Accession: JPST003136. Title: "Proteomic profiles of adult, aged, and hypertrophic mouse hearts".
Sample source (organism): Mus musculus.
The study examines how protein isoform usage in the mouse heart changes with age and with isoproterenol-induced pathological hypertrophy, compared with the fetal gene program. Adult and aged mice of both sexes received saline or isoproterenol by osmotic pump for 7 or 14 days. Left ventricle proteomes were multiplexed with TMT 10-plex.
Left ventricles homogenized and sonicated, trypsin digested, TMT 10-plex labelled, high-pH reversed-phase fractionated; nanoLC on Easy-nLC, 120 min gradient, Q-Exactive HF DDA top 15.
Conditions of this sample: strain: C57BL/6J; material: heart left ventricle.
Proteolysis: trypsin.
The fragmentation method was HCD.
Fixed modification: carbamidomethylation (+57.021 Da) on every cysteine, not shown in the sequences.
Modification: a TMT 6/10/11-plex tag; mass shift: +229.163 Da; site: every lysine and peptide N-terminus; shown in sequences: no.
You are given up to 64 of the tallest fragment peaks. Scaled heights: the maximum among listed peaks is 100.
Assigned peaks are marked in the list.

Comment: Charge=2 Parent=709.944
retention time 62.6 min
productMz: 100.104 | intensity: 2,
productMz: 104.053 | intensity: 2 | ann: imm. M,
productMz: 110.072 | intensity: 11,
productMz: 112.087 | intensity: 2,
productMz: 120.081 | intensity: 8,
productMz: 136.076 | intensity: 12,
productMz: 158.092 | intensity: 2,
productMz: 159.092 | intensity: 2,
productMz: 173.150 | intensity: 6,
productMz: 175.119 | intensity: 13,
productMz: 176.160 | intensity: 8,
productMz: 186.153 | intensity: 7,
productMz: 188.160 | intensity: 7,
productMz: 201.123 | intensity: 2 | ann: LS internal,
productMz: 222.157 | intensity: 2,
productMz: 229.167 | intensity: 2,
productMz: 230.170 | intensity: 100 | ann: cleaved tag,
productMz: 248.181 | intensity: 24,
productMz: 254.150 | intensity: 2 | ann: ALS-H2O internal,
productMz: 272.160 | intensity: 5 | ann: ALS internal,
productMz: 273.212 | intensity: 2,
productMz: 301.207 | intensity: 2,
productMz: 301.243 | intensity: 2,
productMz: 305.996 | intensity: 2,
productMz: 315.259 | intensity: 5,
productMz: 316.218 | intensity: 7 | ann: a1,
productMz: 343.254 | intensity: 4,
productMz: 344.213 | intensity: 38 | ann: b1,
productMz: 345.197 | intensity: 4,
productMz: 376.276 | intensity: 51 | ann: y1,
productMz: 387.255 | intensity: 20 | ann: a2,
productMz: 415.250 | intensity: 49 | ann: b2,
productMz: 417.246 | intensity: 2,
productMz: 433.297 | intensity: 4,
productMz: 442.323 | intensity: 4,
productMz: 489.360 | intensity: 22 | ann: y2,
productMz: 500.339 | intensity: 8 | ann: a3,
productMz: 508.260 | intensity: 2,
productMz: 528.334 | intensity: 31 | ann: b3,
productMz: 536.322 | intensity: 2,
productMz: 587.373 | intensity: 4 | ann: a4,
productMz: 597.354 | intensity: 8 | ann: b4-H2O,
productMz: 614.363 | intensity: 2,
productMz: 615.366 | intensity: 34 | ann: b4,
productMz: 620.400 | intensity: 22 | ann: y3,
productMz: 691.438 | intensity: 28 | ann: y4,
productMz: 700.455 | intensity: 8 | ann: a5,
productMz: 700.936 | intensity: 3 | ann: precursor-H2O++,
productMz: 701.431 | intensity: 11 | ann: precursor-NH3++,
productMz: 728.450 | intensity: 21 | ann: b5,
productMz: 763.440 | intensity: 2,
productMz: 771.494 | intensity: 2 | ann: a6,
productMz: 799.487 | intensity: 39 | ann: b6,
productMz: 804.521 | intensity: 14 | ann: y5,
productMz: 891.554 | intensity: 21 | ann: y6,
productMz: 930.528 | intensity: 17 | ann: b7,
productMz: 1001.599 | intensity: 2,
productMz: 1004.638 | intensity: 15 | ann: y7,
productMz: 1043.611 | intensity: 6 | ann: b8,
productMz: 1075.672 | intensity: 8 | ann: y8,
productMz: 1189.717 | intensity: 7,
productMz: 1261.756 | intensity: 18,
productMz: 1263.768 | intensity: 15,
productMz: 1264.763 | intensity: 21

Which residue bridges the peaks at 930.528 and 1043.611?
The residue mass of leucine or isoleucine (L/I) is 113.084, which matches the gap of 113.083.

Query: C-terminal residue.
It is lysine (K).

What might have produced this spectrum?
NALSLAMLK - 0.99

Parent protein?
Enoyl-CoA hydratase domain-containing protein 3, mitochondrial (Echdc3, Q9D7J9), residues 68 to 76.

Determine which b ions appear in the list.
b1, b2, b3, b4, b5, b6, b7 and b8.

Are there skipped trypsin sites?
No missed cleavages.